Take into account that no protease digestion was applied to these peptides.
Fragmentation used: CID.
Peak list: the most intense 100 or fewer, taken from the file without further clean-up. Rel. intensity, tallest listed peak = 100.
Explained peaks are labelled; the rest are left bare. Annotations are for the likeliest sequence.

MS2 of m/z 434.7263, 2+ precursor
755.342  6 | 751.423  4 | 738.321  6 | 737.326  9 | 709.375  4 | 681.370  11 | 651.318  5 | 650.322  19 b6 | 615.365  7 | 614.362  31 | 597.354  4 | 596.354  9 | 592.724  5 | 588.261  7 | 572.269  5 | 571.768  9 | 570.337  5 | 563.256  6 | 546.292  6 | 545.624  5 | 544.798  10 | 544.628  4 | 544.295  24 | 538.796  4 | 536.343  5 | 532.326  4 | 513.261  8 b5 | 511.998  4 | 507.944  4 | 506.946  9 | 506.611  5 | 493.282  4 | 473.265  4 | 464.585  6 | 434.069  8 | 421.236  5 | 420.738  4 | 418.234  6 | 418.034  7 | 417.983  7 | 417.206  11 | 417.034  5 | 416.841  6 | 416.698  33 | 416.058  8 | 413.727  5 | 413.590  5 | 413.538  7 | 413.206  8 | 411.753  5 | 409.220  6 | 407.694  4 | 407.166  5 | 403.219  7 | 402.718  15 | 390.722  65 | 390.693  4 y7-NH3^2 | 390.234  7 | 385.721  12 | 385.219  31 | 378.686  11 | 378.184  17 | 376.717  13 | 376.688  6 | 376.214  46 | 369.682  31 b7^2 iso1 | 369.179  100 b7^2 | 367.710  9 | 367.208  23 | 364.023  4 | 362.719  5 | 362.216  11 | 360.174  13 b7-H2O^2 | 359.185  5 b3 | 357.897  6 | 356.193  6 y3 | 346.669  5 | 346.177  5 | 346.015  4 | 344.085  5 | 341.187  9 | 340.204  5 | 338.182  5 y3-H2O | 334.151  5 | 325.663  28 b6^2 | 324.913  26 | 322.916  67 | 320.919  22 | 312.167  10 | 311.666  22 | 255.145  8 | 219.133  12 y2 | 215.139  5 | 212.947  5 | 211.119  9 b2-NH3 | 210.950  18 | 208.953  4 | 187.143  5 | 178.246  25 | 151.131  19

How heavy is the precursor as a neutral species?
Using (m/z − 1.00728) × 2, the mass is 867.438 Da.

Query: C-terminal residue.
Leucine or isoleucine, L/I.

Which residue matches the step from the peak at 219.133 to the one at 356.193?
Gap: 137.060 | Match: histidine (H) | Residue mass: 137.059

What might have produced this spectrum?
ARMPGHSL
Confidence: 0.85
Alternatives: another sequence or form - 0.15

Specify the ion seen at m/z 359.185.
m/z 359.185: b3, the first 3 residues (ARM), charge 1+.

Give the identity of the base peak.
m/z 369.179: b7^2, the first 7 residues (ARMPGHS), charge 2+.